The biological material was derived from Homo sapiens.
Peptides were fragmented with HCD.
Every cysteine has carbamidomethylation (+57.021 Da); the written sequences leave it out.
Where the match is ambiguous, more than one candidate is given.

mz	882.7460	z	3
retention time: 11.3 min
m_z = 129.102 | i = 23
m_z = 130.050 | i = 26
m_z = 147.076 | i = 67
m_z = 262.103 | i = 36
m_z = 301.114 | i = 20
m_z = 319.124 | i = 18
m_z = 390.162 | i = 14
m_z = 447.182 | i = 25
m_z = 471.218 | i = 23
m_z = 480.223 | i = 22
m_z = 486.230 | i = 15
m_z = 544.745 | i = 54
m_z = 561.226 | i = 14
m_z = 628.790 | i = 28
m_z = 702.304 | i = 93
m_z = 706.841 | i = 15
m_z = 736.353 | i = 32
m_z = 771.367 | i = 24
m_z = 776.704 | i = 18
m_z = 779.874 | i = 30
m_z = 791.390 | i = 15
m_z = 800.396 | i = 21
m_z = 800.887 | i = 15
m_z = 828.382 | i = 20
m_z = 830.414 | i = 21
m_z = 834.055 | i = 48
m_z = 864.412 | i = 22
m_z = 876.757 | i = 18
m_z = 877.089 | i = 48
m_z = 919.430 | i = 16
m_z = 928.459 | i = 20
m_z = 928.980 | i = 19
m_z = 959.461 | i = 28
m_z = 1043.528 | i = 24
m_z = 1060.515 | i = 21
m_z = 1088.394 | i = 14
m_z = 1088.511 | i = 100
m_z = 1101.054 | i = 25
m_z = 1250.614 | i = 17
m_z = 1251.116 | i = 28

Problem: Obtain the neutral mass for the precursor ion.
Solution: Result 2645.216 Da; calc: (m/z − 1.00728) × 3.

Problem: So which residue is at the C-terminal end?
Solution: That is glutamine (Q).

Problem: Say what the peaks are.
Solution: 147.076 y1+ +Q; 262.103 y2+ +D; 319.124 y3+ +G; 390.162 y4+ +A; 447.182 y5+ +G; 561.226 y6+ +N; 779.874 y15++; 486.230 b4+; 702.304 b6+ +TD; 480.223 b8++ +KE; 544.745 b9++ +E; 628.790 b11++ +PA; 736.353 b13++ +SK; 864.412 b15++ +QQ; 928.459 b16++ +K; 130.050 y1-NH3+; 301.114 y3-H2O+; 771.367 y15-NH3++; 471.218 b8-H2O++

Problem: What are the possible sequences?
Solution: AREETDKEEPASKQQKTENGAGDQ [confident]